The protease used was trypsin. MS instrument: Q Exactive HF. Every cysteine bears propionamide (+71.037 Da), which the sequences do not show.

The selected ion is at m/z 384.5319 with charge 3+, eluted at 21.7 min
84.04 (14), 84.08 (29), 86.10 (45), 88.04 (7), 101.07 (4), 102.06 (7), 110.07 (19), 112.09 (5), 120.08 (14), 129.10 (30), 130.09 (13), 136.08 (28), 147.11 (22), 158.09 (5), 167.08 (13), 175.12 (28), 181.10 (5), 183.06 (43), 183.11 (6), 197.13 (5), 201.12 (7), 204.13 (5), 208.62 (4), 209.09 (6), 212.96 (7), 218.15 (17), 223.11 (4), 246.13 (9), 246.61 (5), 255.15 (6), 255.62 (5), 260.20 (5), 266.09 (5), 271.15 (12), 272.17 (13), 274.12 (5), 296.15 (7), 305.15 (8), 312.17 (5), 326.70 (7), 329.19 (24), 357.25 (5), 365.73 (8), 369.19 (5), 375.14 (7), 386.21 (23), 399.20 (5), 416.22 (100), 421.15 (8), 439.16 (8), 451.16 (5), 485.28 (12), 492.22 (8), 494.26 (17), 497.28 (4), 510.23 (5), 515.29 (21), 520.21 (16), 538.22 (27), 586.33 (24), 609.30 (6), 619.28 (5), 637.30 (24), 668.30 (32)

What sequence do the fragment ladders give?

Given a precursor m/z of 384.5319 and a charge of 3+, the neutral mass equals 1150.574 Da.

Reading the y ions from the C-terminus, with water plus a proton (19.018) as the start:
y1 175.12: +156.10 = R
y2 272.17: +97.05 = P
y3 329.19: +57.02 = G
y4 416.22: +87.03 = S
y5 515.29: +99.07 = V
From the last y ion to the intact peptide (MH+): 636.29 = a gap that this step does not resolve

b-ion ladder, read starting at the N-terminus, from a single proton (1.007):
b? 439.16: +438.15 = a gap that this step does not resolve
b? 538.22: +99.06 = V
b? 637.30: +99.08 = V

So far the sequence reads [gap 438.15]VVVSGPR, with masses in place of the unread parts.

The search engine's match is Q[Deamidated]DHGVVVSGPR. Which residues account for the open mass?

438.15 Da is Q[Deamidated]DHG, whose residues add up to 438.150.
Total: 1150.573 Da calculated, 1150.574 Da from the precursor.

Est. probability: 98%
Explained peaks: 175.12 y1, 272.17 y2, 329.19 y3, 416.22 y4, 208.62 y4^2, 515.29 y5, 439.16 b4, 538.22 b5, 637.30 b6, 158.09 y1-NH3, 255.15 y2-NH3, 312.17 y3-NH3, 399.20 y4-NH3, 497.28 y5-H2O, 183.06 b3-NH3^2, 421.15 b4-H2O, 520.21 b5-H2O, 619.28 b6-H2O, 102.06 a1, 510.23 a5, 609.30 a6, 88.04 D immonium, 110.07 H immonium, 112.09 R-NH3 immonium